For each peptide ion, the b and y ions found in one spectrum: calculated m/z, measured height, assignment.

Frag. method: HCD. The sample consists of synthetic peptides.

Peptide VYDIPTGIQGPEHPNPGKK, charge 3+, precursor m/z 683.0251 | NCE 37
147.113 <260> y1,
263.139 <290> b2,
275.208 <60> y2,
378.166 <999> b3,
429.282 <372> y4,
640.378 <377> y6,
679.862 <68> y13 2+,
730.386 <133> y14 2+,
778.913 <358> y15 2+,
1003.532 <159> y9,
1060.553 <387> y10,
1188.612 <86> y11

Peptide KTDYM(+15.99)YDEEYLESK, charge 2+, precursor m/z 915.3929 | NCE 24
147.113 <195> y1,
230.150 <69> b2,
234.145 <999> y2,
345.177 <474> b3,
363.187 <442> y3,
476.271 <201> y4,
508.240 <147> b4,
639.335 <355> y5,
655.276 <151> b5,
677.761 <54> b10 2+,
734.303 <65> b11 2+,
743.308 <59> y11 2+,
768.377 <129> y6,
798.824 <64> b12 2+,
818.339 <113> b6,
842.340 <66> b13 2+,
851.345 <158> y13 2+,
897.420 <517> y7,
933.366 <310> b7,
1012.447 <218> y8,
1062.408 <52> b8,
1175.510 <273> y9,
1191.451 <274> b9,
1322.546 <121> y10,
1354.514 <215> b10,
1467.598 <160> b11,
1485.609 <214> y11,
1596.641 <285> b12,
1600.636 <117> y12,
1701.684 <158> y13

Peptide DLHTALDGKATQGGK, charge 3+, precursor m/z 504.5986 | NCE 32
147.113 <106> y1,
195.111 <6> y4 2+,
204.134 <68> y2,
229.118 <52> b2,
261.156 <204> y3,
281.153 <7> y6 2+,
345.201 <66> y7 2+,
366.177 <407> b3,
373.711 <999> y8 2+,
383.690 <7> b7 2+,
389.214 <121> y4,
431.225 <93> y9 2+,
467.225 <169> b4,
487.767 <133> y10 2+,
490.262 <399> y5,
511.767 <24> b10 2+,
523.285 <171> y11 2+,
538.262 <346> b5,
561.299 <973> y6,
573.809 <529> y12 2+,
642.339 <298> y13 2+,
651.346 <128> b6,
683.341 <22> b14 2+,
689.394 <48> y7,
746.416 <139> y8,
766.373 <268> b7,
823.394 <62> b8,
861.442 <150> y9,
951.489 <10> b9,
974.527 <70> y10,
1045.564 <53> y11,
1146.611 <27> y12

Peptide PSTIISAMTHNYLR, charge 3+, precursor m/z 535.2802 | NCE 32
175.119 <245> y1,
185.092 <456> b2,
286.140 <230> b3,
288.203 <62> y2,
351.688 <253> y5 2+,
399.224 <141> b4,
402.212 <196> y6 2+,
451.266 <164> y3,
467.732 <156> y7 2+,
503.250 <260> y8 2+,
512.308 <55> b5,
520.266 <30> b10 2+,
546.766 <839> y9 2+,
565.309 <522> y4,
577.287 <39> b11 2+,
603.308 <999> y10 2+,
659.850 <238> y11 2+,
670.377 <34> b7,
702.368 <518> y5,
710.374 <328> y12 2+,
753.890 <394> y13 2+,
803.416 <631> y6,
934.456 <446> y7,
1005.493 <298> y8,
1092.526 <965> y9,
1205.609 <400> y10